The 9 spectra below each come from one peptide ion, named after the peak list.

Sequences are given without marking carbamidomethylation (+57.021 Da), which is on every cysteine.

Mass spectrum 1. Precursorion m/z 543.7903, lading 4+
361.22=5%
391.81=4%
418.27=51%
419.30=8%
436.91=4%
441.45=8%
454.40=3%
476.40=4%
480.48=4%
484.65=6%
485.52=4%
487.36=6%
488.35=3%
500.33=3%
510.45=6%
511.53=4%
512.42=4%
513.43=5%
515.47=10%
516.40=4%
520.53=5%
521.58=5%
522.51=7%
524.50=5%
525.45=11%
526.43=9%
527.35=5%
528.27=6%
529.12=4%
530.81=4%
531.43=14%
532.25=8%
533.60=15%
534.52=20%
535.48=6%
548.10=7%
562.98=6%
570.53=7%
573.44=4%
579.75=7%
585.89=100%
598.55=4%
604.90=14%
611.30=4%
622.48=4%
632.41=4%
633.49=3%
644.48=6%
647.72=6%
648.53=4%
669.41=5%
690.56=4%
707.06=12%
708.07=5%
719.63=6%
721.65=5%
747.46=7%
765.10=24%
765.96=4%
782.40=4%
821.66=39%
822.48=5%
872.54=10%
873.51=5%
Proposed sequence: LFIHHQPAPVSSVDLLGEGR [99%]
Modifications: none; Precursor mass error: -7.7 ppm
Ions assigned:
361.22=5% y3
391.81=4% unassigned
418.27=51% y4
419.30=8% y4 iso1
436.91=4% unassigned
441.45=8% unassigned
454.40=3% unassigned
476.40=4% unassigned
480.48=4% unassigned
484.65=6% unassigned
485.52=4% unassigned
487.36=6% unassigned
488.35=3% unassigned
500.33=3% unassigned
510.45=6% unassigned
511.53=4% unassigned
512.42=4% unassigned
513.43=5% unassigned
515.47=10% unassigned
516.40=4% unassigned
520.53=5% unassigned
521.58=5% unassigned
522.51=7% unassigned
524.50=5% unassigned
525.45=11% unassigned
526.43=9% unassigned
527.35=5% unassigned
528.27=6% unassigned
529.12=4% unassigned
530.81=4% unassigned
531.43=14% y5
532.25=8% unassigned
533.60=15% unassigned
534.52=20% unassigned
535.48=6% unassigned
548.10=7% unassigned
562.98=6% unassigned
570.53=7% unassigned
573.44=4% unassigned
579.75=7% unassigned
585.89=100% b16 3+
598.55=4% unassigned
604.90=14% b17 3+
611.30=4% unassigned
622.48=4% unassigned
632.41=4% unassigned
633.49=3% unassigned
644.48=6% y6
647.72=6% unassigned
648.53=4% unassigned
669.41=5% unassigned
690.56=4% unassigned
707.06=12% unassigned
708.07=5% unassigned
719.63=6% unassigned
721.65=5% unassigned
747.46=7% unassigned
765.10=24% b14 2+
765.96=4% unassigned
782.40=4% unassigned
821.66=39% b15 2+
822.48=5% unassigned
872.54=10% unassigned
873.51=5% unassigned

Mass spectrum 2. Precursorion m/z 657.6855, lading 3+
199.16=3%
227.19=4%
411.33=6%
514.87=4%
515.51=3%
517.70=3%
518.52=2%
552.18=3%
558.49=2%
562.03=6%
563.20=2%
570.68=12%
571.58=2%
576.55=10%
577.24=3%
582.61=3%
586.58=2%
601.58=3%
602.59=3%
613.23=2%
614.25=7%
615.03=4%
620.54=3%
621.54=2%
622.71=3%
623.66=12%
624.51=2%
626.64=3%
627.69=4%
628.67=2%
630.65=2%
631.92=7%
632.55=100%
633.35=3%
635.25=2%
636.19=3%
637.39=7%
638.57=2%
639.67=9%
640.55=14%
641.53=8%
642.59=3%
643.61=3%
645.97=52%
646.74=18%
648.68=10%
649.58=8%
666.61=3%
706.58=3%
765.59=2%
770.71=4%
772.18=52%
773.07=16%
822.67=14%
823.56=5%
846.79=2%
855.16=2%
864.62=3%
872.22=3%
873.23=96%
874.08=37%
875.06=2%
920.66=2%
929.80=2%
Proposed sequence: LLTTPNPAEDKDLQLFR [99%]
Modifications: none; Precursor mass error: -6.4 ppm
Ions assigned:
199.16=3% a2
227.19=4% b2
411.33=6% unassigned
514.87=4% unassigned
515.51=3% unassigned
517.70=3% unassigned
518.52=2% unassigned
552.18=3% unassigned
558.49=2% unassigned
562.03=6% unassigned
563.20=2% unassigned
570.68=12% unassigned
571.58=2% unassigned
576.55=10% y15-H2O 3+
577.24=3% unassigned
582.61=3% unassigned
586.58=2% unassigned
601.58=3% unassigned
602.59=3% unassigned
613.23=2% unassigned
614.25=7% unassigned
615.03=4% unassigned
620.54=3% unassigned
621.54=2% unassigned
622.71=3% unassigned
623.66=12% unassigned
624.51=2% unassigned
626.64=3% unassigned
627.69=4% unassigned
628.67=2% unassigned
630.65=2% unassigned
631.92=7% unassigned
632.55=100% unassigned
633.35=3% unassigned
635.25=2% unassigned
636.19=3% unassigned
637.39=7% unassigned
638.57=2% unassigned
639.67=9% b12-H2O 2+ or b12-NH3 2+
640.55=14% b6
641.53=8% unassigned
642.59=3% unassigned
643.61=3% unassigned
645.97=52% unassigned
646.74=18% unassigned
648.68=10% b12 2+
649.58=8% unassigned
666.61=3% unassigned
706.58=3% unassigned
765.59=2% unassigned
770.71=4% unassigned
772.18=52% y13 2+
773.07=16% unassigned
822.67=14% y14 2+
823.56=5% unassigned
846.79=2% unassigned
855.16=2% unassigned
864.62=3% unassigned
872.22=3% unassigned
873.23=96% y15 2+
874.08=37% unassigned
875.06=2% unassigned
920.66=2% unassigned
929.80=2% unassigned

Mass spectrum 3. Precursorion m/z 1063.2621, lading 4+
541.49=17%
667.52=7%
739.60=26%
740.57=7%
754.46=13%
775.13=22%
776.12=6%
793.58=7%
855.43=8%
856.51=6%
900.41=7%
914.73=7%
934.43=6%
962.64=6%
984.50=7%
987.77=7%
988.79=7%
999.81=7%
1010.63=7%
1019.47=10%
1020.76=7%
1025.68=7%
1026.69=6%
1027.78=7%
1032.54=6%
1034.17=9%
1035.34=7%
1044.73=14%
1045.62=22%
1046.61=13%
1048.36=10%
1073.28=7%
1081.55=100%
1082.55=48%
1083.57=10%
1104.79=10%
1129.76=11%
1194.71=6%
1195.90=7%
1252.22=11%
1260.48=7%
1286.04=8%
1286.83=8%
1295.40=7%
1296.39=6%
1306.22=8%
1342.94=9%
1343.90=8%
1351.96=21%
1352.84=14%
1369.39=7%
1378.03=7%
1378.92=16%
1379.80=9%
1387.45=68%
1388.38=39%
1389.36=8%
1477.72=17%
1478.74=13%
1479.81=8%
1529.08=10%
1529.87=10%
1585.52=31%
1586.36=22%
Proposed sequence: LGNYLSEQNISHDLLQDGFLDESLAPWLPETSTNNYR [90%]
Modifications: none; Precursor mass error: -1.1 ppm
Ions assigned:
541.49=17% y9 2+
667.52=7% y5
739.60=26% y12 2+
740.57=7% unassigned
754.46=13% y6
775.13=22% y13 2+
776.12=6% unassigned
793.58=7% unassigned
855.43=8% y7
856.51=6% unassigned
900.41=7% unassigned
914.73=7% unassigned
934.43=6% unassigned
962.64=6% unassigned
984.50=7% y8
987.77=7% unassigned
988.79=7% unassigned
999.81=7% b18 2+
1010.63=7% unassigned
1019.47=10% b9
1020.76=7% unassigned
1025.68=7% unassigned
1026.69=6% unassigned
1027.78=7% unassigned
1032.54=6% unassigned
1034.17=9% unassigned
1035.34=7% unassigned
1044.73=14% y18-H2O 2+
1045.62=22% unassigned
1046.61=13% unassigned
1048.36=10% unassigned
1073.28=7% b19 2+
1081.55=100% y9
1082.55=48% y9 iso1
1083.57=10% unassigned
1104.79=10% unassigned
1129.76=11% b20 2+
1194.71=6% y10
1195.90=7% unassigned
1252.22=11% unassigned
1260.48=7% unassigned
1286.04=8% unassigned
1286.83=8% unassigned
1295.40=7% b23 2+
1296.39=6% unassigned
1306.22=8% unassigned
1342.94=9% b24-H2O 2+
1343.90=8% unassigned
1351.96=21% b24 2+
1352.84=14% unassigned
1369.39=7% unassigned
1378.03=7% unassigned
1378.92=16% unassigned
1379.80=9% unassigned
1387.45=68% b25 2+
1388.38=39% unassigned
1389.36=8% unassigned
1477.72=17% y12
1478.74=13% y12 iso1
1479.81=8% unassigned
1529.08=10% b27 2+
1529.87=10% unassigned
1585.52=31% b28 2+
1586.36=22% unassigned

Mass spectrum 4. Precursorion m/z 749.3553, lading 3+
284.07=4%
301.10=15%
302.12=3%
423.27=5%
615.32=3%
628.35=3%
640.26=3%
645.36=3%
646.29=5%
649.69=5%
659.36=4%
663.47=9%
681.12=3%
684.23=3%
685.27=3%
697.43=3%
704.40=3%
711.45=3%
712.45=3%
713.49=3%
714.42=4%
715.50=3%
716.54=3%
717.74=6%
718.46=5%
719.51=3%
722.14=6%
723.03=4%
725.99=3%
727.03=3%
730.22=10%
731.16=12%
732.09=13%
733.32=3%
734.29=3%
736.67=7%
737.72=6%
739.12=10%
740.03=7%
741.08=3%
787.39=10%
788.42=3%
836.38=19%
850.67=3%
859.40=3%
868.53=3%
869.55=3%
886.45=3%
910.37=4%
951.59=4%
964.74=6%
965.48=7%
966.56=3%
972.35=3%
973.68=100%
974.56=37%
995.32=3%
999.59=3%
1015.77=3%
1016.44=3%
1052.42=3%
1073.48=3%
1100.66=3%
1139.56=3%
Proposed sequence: YHPLWDQGYLSVGDTHTTR [99%]
Modifications: none; Precursor mass error: -5.0 ppm
Ions assigned:
284.07=4% unassigned
301.10=15% b2
302.12=3% unassigned
423.27=5% unassigned
615.32=3% y5
628.35=3% unassigned
640.26=3% unassigned
645.36=3% unassigned
646.29=5% unassigned
649.69=5% unassigned
659.36=4% unassigned
663.47=9% unassigned
681.12=3% unassigned
684.23=3% unassigned
685.27=3% unassigned
697.43=3% b5
704.40=3% unassigned
711.45=3% unassigned
712.45=3% unassigned
713.49=3% unassigned
714.42=4% unassigned
715.50=3% unassigned
716.54=3% unassigned
717.74=6% unassigned
718.46=5% unassigned
719.51=3% unassigned
722.14=6% unassigned
723.03=4% unassigned
725.99=3% unassigned
727.03=3% unassigned
730.22=10% y6 or b12 2+
731.16=12% unassigned
732.09=13% unassigned
733.32=3% unassigned
734.29=3% unassigned
736.67=7% unassigned
737.72=6% unassigned
739.12=10% unassigned
740.03=7% unassigned
741.08=3% unassigned
787.39=10% y7
788.42=3% y7 iso1
836.38=19% unassigned
850.67=3% unassigned
859.40=3% unassigned
868.53=3% unassigned
869.55=3% unassigned
886.45=3% y8
910.37=4% unassigned
951.59=4% unassigned
964.74=6% unassigned
965.48=7% unassigned
966.56=3% unassigned
972.35=3% unassigned
973.68=100% y17 2+
974.56=37% unassigned
995.32=3% unassigned
999.59=3% unassigned
1015.77=3% unassigned
1016.44=3% unassigned
1052.42=3% unassigned
1073.48=3% unassigned
1100.66=3% unassigned
1139.56=3% unassigned

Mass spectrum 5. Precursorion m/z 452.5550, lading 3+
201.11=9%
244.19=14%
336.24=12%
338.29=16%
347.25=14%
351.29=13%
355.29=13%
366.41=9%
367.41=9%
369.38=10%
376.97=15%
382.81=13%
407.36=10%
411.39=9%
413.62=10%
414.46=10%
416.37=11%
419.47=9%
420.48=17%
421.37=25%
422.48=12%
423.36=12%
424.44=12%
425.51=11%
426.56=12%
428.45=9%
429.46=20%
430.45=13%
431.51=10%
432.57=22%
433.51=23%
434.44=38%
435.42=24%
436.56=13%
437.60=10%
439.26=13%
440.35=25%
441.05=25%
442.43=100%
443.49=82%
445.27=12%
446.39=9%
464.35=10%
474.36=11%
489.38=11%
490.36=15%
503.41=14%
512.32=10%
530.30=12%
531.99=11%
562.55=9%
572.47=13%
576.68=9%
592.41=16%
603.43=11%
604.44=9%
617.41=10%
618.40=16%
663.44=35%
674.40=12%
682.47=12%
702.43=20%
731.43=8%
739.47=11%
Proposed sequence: NADQTYAQIGFK [90%]
Modifications: none; Precursor mass error: -6.3 ppm
Ions assigned:
201.11=9% unassigned
244.19=14% unassigned
336.24=12% unassigned
338.29=16% unassigned
347.25=14% b6 2+
351.29=13% y3
355.29=13% unassigned
366.41=9% unassigned
367.41=9% unassigned
369.38=10% unassigned
376.97=15% unassigned
382.81=13% b7 2+
407.36=10% unassigned
411.39=9% unassigned
413.62=10% unassigned
414.46=10% unassigned
416.37=11% unassigned
419.47=9% unassigned
420.48=17% unassigned
421.37=25% unassigned
422.48=12% unassigned
423.36=12% unassigned
424.44=12% unassigned
425.51=11% unassigned
426.56=12% unassigned
428.45=9% unassigned
429.46=20% unassigned
430.45=13% unassigned
431.51=10% unassigned
432.57=22% unassigned
433.51=23% unassigned
434.44=38% unassigned
435.42=24% unassigned
436.56=13% unassigned
437.60=10% unassigned
439.26=13% unassigned
440.35=25% unassigned
441.05=25% unassigned
442.43=100% unassigned
443.49=82% unassigned
445.27=12% unassigned
446.39=9% unassigned
464.35=10% y4 or y8 2+
474.36=11% unassigned
489.38=11% unassigned
490.36=15% unassigned
503.41=14% b9 2+
512.32=10% unassigned
530.30=12% b5
531.99=11% b10 2+
562.55=9% unassigned
572.47=13% unassigned
576.68=9% unassigned
592.41=16% y5
603.43=11% unassigned
604.44=9% unassigned
617.41=10% unassigned
618.40=16% unassigned
663.44=35% y6
674.40=12% unassigned
682.47=12% unassigned
702.43=20% unassigned
731.43=8% unassigned
739.47=11% unassigned

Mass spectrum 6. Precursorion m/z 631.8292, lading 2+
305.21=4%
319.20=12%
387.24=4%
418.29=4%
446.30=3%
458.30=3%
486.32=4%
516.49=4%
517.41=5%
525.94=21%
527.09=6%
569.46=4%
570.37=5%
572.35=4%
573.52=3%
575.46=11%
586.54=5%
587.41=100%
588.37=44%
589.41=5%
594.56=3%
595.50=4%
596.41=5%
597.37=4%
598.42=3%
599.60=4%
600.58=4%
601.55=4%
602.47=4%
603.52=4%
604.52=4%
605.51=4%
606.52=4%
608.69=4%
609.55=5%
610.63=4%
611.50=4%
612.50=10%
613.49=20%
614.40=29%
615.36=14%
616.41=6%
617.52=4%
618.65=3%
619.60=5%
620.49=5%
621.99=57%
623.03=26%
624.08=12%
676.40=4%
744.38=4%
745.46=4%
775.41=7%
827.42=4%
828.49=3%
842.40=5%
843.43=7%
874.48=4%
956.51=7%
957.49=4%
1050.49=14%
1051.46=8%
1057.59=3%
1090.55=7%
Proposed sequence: IVGSMYHLTGGK [90%]
Modifications: none; Precursor mass error: -4.0 ppm
Ions assigned:
305.21=4% unassigned
319.20=12% unassigned
387.24=4% unassigned
418.29=4% unassigned
446.30=3% unassigned
458.30=3% y5-NH3
486.32=4% unassigned
516.49=4% unassigned
517.41=5% unassigned
525.94=21% y10 2+
527.09=6% unassigned
569.46=4% unassigned
570.37=5% unassigned
572.35=4% unassigned
573.52=3% unassigned
575.46=11% y11 2+
586.54=5% unassigned
587.41=100% unassigned
588.37=44% unassigned
589.41=5% unassigned
594.56=3% unassigned
595.50=4% unassigned
596.41=5% unassigned
597.37=4% unassigned
598.42=3% unassigned
599.60=4% unassigned
600.58=4% unassigned
601.55=4% unassigned
602.47=4% unassigned
603.52=4% unassigned
604.52=4% unassigned
605.51=4% unassigned
606.52=4% unassigned
608.69=4% unassigned
609.55=5% unassigned
610.63=4% unassigned
611.50=4% unassigned
612.50=10% y6
613.49=20% unassigned
614.40=29% unassigned
615.36=14% unassigned
616.41=6% unassigned
617.52=4% unassigned
618.65=3% unassigned
619.60=5% unassigned
620.49=5% unassigned
621.99=57% unassigned
623.03=26% unassigned
624.08=12% unassigned
676.40=4% unassigned
744.38=4% unassigned
745.46=4% unassigned
775.41=7% y7
827.42=4% unassigned
828.49=3% unassigned
842.40=5% unassigned
843.43=7% unassigned
874.48=4% unassigned
956.51=7% unassigned
957.49=4% unassigned
1050.49=14% y10
1051.46=8% y10 iso1
1057.59=3% unassigned
1090.55=7% unassigned

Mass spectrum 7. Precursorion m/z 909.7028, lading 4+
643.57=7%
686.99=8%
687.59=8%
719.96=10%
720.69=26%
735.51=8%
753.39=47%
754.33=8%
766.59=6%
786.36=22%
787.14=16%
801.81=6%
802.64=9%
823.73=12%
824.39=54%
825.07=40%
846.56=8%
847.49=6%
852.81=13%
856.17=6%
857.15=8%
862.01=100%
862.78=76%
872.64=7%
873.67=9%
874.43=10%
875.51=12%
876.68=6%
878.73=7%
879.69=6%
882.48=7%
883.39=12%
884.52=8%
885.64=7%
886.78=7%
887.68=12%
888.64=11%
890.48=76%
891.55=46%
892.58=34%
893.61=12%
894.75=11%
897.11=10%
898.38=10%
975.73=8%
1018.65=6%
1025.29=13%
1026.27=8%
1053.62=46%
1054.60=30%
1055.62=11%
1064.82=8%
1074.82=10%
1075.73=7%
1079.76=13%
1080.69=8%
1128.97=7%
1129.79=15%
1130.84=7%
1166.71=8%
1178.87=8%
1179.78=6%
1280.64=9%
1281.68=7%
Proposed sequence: RGQDDAIMEQHHIAPIDMVVVNLYPFAETVAR [90%]
Modifications: none; Precursor mass error: -5.6 ppm
Ions assigned:
643.57=7% unassigned
686.99=8% unassigned
687.59=8% unassigned
719.96=10% unassigned
720.69=26% unassigned
735.51=8% unassigned
753.39=47% b20 3+
754.33=8% unassigned
766.59=6% b13 2+
786.36=22% unassigned
787.14=16% unassigned
801.81=6% unassigned
802.64=9% unassigned
823.73=12% unassigned
824.39=54% b22 3+
825.07=40% unassigned
846.56=8% unassigned
847.49=6% unassigned
852.81=13% unassigned
856.17=6% unassigned
857.15=8% unassigned
862.01=100% b23 3+
862.78=76% unassigned
872.64=7% unassigned
873.67=9% unassigned
874.43=10% y23 3+
875.51=12% unassigned
876.68=6% unassigned
878.73=7% unassigned
879.69=6% unassigned
882.48=7% unassigned
883.39=12% unassigned
884.52=8% unassigned
885.64=7% unassigned
886.78=7% unassigned
887.68=12% unassigned
888.64=11% unassigned
890.48=76% y8
891.55=46% y8 iso1
892.58=34% unassigned
893.61=12% unassigned
894.75=11% unassigned
897.11=10% unassigned
898.38=10% unassigned
975.73=8% unassigned
1018.65=6% unassigned
1025.29=13% unassigned
1026.27=8% unassigned
1053.62=46% y9
1054.60=30% y9 iso1
1055.62=11% unassigned
1064.82=8% unassigned
1074.82=10% unassigned
1075.73=7% unassigned
1079.76=13% b19 2+
1080.69=8% unassigned
1128.97=7% unassigned
1129.79=15% unassigned
1130.84=7% unassigned
1166.71=8% y10
1178.87=8% unassigned
1179.78=6% unassigned
1280.64=9% y11
1281.68=7% unassigned

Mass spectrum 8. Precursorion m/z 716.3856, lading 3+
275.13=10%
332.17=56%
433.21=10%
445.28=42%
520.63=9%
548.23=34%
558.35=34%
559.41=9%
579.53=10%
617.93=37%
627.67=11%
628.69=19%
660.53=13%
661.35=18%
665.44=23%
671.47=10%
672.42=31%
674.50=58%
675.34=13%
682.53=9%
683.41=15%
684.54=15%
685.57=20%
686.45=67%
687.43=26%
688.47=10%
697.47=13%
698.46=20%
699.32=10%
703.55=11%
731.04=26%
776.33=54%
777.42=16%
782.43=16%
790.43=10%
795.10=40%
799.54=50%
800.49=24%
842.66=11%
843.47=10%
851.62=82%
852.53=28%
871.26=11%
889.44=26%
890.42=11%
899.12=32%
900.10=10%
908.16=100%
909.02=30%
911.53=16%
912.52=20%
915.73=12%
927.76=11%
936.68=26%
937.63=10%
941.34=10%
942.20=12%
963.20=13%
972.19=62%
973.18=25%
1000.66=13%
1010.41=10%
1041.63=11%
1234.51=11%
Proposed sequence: TYDIYHGALAELIQLLGAGK selected as M+1 [90%]
Modifications: none
Ions assigned:
275.13=10% y3
332.17=56% y4
433.21=10% unassigned
445.28=42% y5
520.63=9% unassigned
548.23=34% unassigned
558.35=34% y6
559.41=9% y6 iso1
579.53=10% unassigned
617.93=37% b11 2+
627.67=11% unassigned
628.69=19% unassigned
660.53=13% unassigned
661.35=18% unassigned
665.44=23% b12-H2O 2+
671.47=10% unassigned
672.42=31% unassigned
674.50=58% b12 2+
675.34=13% unassigned
682.53=9% unassigned
683.41=15% unassigned
684.54=15% unassigned
685.57=20% unassigned
686.45=67% y7
687.43=26% y7 iso1
688.47=10% unassigned
697.47=13% unassigned
698.46=20% unassigned
699.32=10% unassigned
703.55=11% unassigned
731.04=26% b13 2+
776.33=54% unassigned
777.42=16% unassigned
782.43=16% y8-NH3
790.43=10% unassigned
795.10=40% b14 2+
799.54=50% y8
800.49=24% y8 iso1
842.66=11% b15-H2O 2+
843.47=10% unassigned
851.62=82% b15 2+
852.53=28% unassigned
871.26=11% unassigned
889.44=26% unassigned
890.42=11% unassigned
899.12=32% b16-H2O 2+
900.10=10% unassigned
908.16=100% b16 2+
909.02=30% unassigned
911.53=16% unassigned
912.52=20% y9
915.73=12% unassigned
927.76=11% unassigned
936.68=26% b17 2+
937.63=10% unassigned
941.34=10% unassigned
942.20=12% unassigned
963.20=13% b18-H2O 2+
972.19=62% b18 2+
973.18=25% unassigned
1000.66=13% b19 2+
1010.41=10% unassigned
1041.63=11% y10
1234.51=11% b11

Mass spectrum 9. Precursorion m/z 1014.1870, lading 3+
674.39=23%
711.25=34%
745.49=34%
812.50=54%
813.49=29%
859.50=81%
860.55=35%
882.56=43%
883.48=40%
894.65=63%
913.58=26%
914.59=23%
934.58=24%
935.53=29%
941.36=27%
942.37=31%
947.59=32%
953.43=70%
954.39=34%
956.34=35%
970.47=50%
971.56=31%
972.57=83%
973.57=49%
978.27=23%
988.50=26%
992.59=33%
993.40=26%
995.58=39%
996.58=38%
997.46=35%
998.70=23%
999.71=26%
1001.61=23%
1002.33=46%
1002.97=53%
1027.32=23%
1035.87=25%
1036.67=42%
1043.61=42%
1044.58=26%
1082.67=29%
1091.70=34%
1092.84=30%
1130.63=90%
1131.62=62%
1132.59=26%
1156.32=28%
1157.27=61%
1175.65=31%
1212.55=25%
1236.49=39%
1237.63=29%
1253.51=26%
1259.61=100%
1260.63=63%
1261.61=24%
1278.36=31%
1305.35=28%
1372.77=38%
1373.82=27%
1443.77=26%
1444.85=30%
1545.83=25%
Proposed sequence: QVEEAGDKLPADDKTAIESALNALETALK [99%]
Modifications: none; Precursor mass error: -7.2 ppm
Ions assigned:
674.39=23% y6
711.25=34% b7-H2O
745.49=34% y7
812.50=54% unassigned
813.49=29% unassigned
859.50=81% y8
860.55=35% y8 iso1
882.56=43% unassigned
883.48=40% unassigned
894.65=63% y17 2+
913.58=26% unassigned
914.59=23% unassigned
934.58=24% unassigned
935.53=29% unassigned
941.36=27% unassigned
942.37=31% unassigned
947.59=32% unassigned
953.43=70% unassigned
954.39=34% unassigned
956.34=35% b18 2+
970.47=50% b9
971.56=31% b9 iso1
972.57=83% y9
973.57=49% y9 iso1
978.27=23% unassigned
988.50=26% unassigned
992.59=33% unassigned
993.40=26% unassigned
995.58=39% unassigned
996.58=38% unassigned
997.46=35% unassigned
998.70=23% unassigned
999.71=26% b19 2+
1001.61=23% unassigned
1002.33=46% unassigned
1002.97=53% unassigned
1027.32=23% unassigned
1035.87=25% y20 2+
1036.67=42% unassigned
1043.61=42% y10
1044.58=26% y10 iso1
1082.67=29% b21-H2O 2+
1091.70=34% b21 2+
1092.84=30% unassigned
1130.63=90% y11
1131.62=62% y11 iso1
1132.59=26% unassigned
1156.32=28% unassigned
1157.27=61% unassigned
1175.65=31% unassigned
1212.55=25% unassigned
1236.49=39% unassigned
1237.63=29% unassigned
1253.51=26% b12
1259.61=100% y12
1260.63=63% y12 iso1
1261.61=24% unassigned
1278.36=31% y25 2+
1305.35=28% b25 2+
1372.77=38% y13
1373.82=27% y13 iso1
1443.77=26% y14
1444.85=30% unassigned
1545.83=25% unassigned

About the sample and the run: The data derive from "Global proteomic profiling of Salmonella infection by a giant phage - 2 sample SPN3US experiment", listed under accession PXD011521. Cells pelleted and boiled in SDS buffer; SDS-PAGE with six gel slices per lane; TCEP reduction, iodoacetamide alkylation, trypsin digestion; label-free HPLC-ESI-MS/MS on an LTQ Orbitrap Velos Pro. Digested with trypsin. Data were collected on LTQ Orbitrap Velos. Low-resolution MS/MS; allow 0.5 m/z on fragment masses.